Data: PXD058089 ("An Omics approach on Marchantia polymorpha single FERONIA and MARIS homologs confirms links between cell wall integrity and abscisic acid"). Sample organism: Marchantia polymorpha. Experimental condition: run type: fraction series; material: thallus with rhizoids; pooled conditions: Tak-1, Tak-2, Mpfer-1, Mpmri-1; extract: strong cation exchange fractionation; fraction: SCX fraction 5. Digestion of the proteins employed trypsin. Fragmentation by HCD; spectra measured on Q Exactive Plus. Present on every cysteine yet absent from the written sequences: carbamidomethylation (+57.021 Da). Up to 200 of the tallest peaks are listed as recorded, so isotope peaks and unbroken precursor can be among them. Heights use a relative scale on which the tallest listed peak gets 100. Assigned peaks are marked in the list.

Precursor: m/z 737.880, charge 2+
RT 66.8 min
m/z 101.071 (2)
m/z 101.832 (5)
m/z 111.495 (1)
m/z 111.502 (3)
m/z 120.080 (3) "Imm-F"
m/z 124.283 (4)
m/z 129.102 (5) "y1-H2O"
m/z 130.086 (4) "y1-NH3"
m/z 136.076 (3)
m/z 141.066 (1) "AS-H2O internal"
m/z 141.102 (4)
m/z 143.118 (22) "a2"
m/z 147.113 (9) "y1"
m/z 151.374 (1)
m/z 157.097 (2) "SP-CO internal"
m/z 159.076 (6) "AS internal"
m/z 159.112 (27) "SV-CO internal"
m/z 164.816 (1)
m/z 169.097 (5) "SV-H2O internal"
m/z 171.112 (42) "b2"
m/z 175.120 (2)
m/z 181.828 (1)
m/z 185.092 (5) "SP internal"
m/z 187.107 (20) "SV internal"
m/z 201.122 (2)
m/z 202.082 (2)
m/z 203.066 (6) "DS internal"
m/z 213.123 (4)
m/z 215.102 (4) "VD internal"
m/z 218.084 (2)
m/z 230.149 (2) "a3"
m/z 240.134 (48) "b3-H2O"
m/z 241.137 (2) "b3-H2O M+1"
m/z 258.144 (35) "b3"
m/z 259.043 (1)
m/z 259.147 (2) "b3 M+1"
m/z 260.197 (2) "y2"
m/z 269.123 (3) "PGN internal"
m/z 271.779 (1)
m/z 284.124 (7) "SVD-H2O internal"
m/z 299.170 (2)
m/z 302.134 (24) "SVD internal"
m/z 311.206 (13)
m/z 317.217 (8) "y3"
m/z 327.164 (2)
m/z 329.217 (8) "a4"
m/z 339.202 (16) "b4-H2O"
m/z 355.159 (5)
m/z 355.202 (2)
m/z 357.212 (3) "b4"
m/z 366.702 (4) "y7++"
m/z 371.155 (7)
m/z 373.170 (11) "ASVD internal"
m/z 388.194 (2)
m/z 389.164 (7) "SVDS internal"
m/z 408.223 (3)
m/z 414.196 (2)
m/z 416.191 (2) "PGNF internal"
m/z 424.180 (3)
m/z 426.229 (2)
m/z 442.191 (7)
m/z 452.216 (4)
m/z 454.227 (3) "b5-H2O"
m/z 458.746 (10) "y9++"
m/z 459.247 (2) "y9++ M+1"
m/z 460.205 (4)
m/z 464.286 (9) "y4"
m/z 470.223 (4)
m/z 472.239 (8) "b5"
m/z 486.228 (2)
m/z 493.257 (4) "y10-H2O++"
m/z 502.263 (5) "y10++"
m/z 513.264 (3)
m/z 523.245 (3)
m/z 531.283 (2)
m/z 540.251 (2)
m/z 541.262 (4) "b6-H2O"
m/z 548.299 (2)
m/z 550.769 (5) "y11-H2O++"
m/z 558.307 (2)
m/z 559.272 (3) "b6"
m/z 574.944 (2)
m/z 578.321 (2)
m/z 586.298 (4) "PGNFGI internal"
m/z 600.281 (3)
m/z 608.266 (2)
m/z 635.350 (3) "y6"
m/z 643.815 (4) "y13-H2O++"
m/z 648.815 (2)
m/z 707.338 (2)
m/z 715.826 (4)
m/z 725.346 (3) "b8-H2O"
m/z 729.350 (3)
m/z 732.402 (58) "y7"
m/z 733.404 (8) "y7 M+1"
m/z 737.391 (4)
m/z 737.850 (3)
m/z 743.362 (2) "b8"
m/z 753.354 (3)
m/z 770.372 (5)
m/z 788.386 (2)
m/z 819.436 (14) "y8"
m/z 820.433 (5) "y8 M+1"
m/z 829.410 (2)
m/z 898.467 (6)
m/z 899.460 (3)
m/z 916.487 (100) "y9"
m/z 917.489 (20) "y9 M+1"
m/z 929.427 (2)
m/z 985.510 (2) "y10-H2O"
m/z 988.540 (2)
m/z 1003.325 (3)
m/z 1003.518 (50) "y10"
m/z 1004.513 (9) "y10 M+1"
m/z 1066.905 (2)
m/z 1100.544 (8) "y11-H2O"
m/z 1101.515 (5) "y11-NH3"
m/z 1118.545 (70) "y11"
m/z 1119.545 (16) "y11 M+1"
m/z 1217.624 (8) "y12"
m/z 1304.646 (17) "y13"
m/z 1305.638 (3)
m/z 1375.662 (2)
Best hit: VASVDSPSPGNFGIK
ID confidence: 99%
Next best: none
Modified residues: none
Share of listed intensity explained: 82%
Backbone bonds with an ion: 12 of 14
Observed mass: 1473.745 Da